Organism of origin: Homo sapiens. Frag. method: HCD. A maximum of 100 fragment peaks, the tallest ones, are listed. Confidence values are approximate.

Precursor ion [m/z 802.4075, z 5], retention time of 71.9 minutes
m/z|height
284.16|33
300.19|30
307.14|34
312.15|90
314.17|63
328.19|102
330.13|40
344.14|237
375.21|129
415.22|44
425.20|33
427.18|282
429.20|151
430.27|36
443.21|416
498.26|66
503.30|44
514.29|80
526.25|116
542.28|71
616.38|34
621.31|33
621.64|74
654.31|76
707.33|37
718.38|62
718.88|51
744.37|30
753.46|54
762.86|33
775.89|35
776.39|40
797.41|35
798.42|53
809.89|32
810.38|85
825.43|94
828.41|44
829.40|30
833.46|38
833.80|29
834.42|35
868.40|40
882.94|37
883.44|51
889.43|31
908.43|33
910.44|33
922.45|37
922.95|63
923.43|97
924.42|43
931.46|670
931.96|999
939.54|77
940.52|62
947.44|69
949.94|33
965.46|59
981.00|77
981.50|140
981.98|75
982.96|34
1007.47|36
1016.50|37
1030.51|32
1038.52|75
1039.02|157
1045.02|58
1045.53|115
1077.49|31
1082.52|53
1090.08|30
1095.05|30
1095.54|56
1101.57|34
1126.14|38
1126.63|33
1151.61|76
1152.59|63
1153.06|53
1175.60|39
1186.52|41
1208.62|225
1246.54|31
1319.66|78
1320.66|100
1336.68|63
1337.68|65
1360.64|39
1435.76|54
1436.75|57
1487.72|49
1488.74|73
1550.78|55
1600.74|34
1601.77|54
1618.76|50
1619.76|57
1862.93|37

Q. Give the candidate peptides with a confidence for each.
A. (+42.01)-EGDLKGPEVDIKGPKVDIDVPDVDVQGPDWHLKMPK
P(correct): 90%
Other contenders: n/a

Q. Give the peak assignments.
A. internal DVP = 312.15; internal VDV = 314.17; internal VDI = 328.19; internal DVD = 330.13; internal EVD = 344.14; y3 = 375.21; internal DVPD = 427.18; internal DVDV = 429.20; internal VDID = 443.21; y4 = 503.30; internal PDVDV = 526.25; y5 = 616.38; y16+++ = 621.31; internal PDVDVQ = 654.31; y12++ = 718.38; y6 = 753.46; y13++ = 775.89; y13++ isotope = 776.39; y14++ = 825.43; b8 = 868.40; y15++ = 882.94; y15++ isotope = 883.44; y16-H2O++ = 922.45; y16-NH3++ = 922.95; y16++ = 931.46; y16++ isotope = 931.96; y7 = 939.54; y17++ = 981.00; y17++ isotope = 981.50; y18++ = 1038.52; y18++ isotope = 1039.02; b10 = 1082.52; y19++ = 1095.05; y9 = 1151.61; y20++ = 1152.59; y10 = 1208.62; y11-NH3 = 1319.66; y11-NH3 isotope = 1320.66; y11 = 1336.68; y11 isotope = 1337.68; y12 = 1435.76; y12 isotope = 1436.75; y13 = 1550.78; b30-NH3++ = 1619.76

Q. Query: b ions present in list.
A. b8 and b10.

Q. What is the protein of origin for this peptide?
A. Neuroblast differentiation-associated protein AHNAK (AHNAK, Q09666), residues 4155 to 4190.

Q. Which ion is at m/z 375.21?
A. The annotation at m/z 375.21 is y3, which stands for the last 3 residues (MPK), charge 1+.

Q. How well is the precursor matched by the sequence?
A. A theoretical m/z of 802.4143 puts the error at -8.4 ppm.